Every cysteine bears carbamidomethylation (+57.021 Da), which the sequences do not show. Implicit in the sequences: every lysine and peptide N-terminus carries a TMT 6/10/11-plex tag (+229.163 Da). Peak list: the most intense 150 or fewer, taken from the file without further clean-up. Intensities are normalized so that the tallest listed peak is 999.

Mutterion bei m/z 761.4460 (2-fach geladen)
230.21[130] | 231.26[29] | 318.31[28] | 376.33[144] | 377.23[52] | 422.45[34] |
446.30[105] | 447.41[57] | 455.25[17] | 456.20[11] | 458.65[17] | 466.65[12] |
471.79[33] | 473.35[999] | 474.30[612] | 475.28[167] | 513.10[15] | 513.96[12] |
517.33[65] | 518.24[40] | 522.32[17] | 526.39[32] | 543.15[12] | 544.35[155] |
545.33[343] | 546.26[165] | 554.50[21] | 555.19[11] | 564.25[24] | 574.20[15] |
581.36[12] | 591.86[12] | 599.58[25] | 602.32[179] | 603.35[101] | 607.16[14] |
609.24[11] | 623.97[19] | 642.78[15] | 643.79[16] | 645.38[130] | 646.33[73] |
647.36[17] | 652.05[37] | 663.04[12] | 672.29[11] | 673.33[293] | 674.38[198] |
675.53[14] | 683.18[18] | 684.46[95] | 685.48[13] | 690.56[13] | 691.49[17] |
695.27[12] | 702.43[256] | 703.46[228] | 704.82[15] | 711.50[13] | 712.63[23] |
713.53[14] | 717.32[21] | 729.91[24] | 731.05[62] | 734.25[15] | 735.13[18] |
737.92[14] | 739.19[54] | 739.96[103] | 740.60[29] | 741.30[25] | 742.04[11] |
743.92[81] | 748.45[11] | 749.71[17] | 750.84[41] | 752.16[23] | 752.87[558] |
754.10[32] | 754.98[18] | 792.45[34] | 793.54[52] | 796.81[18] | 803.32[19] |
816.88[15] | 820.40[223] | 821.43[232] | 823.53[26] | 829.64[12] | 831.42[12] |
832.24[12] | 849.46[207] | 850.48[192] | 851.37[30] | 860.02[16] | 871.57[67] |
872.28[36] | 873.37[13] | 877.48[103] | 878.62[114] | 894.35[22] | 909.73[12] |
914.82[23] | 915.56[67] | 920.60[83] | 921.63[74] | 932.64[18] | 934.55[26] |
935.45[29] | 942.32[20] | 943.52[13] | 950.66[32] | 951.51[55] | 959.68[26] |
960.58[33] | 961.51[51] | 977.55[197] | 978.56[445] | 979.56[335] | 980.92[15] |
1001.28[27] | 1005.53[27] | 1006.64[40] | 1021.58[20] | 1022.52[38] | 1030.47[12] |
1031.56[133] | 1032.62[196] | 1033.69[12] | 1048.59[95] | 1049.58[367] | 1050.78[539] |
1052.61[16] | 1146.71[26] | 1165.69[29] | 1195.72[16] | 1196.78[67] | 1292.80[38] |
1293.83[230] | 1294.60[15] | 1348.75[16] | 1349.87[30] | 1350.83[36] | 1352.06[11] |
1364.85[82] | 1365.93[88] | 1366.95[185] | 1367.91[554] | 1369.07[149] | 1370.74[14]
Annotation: [(376.33, "y(1) +K"), (473.35, "y(2) +P"), (544.35, "y(3) +A"), (645.38, "y(4) +T"), (702.43, "y(5) +G"), (849.46, "y(6) +F"), (920.60, "y(7) +A"), (977.55, "y(8) +G"), (1048.59, "y(9) +A"), (545.33, "b(3) +PFA"), (602.32, "b(4) +G"), (673.33, "b(5) +A"), (820.40, "b(6) +F"), (877.48, "b(7) +G"), (978.56, "b(8) +T"), (1049.58, "b(9) +A"), (1146.71, "b(10) +P"), (526.39, "y(3)-18"), (684.46, "y(5)-18"), (446.30, "a(2)"), (517.33, "a(3)"), (792.45, "a(6)"), (1031.56, "b(9)-18 or y(9)-17"), (752.87, "p-18^2+"), (377.23, "y(1) M+1"), (546.26, "b(3) M+1"), (685.48, "y(5)-18 M+1"), (979.56, "b(8) M+1")]
Potential peptides: {"PFAGAFGTAPK": "secure"}
Modifications: only the fixed ones | Theoretical neutral mass: 1520.8757 Da | Precursor error: +1.2 ppm | Bond coverage: 9 of 10 | Order not fixed by the main ion series: P1-F2

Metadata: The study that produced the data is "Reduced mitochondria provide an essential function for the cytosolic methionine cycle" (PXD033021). The sample under study is from Paratrimastix pyriformis. The sample: material: cells; tmt channels: differential centrifugation subcellular fractions (LOPIT). Proteolytic enzyme: trypsin. These are CID spectra acquired on Orbitrap Fusion. MS2 resolution: low (0.5 m/z tolerance).